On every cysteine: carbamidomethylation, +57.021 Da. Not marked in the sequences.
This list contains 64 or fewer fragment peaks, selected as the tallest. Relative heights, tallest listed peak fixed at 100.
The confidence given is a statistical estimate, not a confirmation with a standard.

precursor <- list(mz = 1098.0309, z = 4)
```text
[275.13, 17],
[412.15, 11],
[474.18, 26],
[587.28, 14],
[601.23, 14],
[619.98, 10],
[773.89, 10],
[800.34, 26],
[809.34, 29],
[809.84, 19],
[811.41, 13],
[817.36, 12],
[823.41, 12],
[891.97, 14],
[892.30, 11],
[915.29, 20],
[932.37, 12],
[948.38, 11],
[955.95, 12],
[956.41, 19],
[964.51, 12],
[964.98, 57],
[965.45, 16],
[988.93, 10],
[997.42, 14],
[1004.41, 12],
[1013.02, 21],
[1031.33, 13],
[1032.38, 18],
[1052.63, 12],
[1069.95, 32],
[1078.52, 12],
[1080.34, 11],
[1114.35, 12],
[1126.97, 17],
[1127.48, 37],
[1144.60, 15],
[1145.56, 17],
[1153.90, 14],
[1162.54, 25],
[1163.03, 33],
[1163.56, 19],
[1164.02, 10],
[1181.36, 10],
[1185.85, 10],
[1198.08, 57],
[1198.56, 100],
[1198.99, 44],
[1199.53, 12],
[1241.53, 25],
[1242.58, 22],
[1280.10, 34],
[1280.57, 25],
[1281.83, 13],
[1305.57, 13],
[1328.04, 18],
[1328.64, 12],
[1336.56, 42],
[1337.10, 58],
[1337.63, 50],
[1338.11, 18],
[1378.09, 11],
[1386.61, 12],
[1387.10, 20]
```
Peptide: QALVEFEDVLGACNAVNYAADNQIYIAGHPAFVNYSTSQK via the M+1 peak - low or QALVEFEDVLGACNAVNYAADNQIYIAGHPAFVN[Deamidated]YSTSQK - very low or QALVEFEDVLGACNAVNYAADN[Deamidated]QIYIAGHPAFVNYSTSQK - very low or QALVEFEDVLGACNAVNYAADNQ[Deamidated]IYIAGHPAFVNYSTSQK - very low
Source protein: Heterogeneous nuclear ribonucleoprotein L (HNRNPL, P14866)
Position in protein: 139-178
Organism: Homo sapiens
Precursor neutral mass: 4388.094 Da (M+1 peak)
Matched peaks for the first candidate:
275.13,y2
1241.53,y11
1069.95,y19++
1126.97,y20++
1163.03,y21++
1198.56,y22++
1280.10,y23++
1337.10,y24++
1386.61,y25++
412.15,b4
817.36,b7
932.37,b8
1031.33,b9
800.34,b7-NH3
809.34,y7-H2O or b15++
948.38,y26+++ or y17++
1144.60,y10 or b10
1242.58,y11 M+1

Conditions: Organism of origin: Homo sapiens. The digestion used trypsin. The spectra come from Orbitrap Fusion Lumos, and fragmentation was by HCD. Fragment tolerance: 0.5 m/z.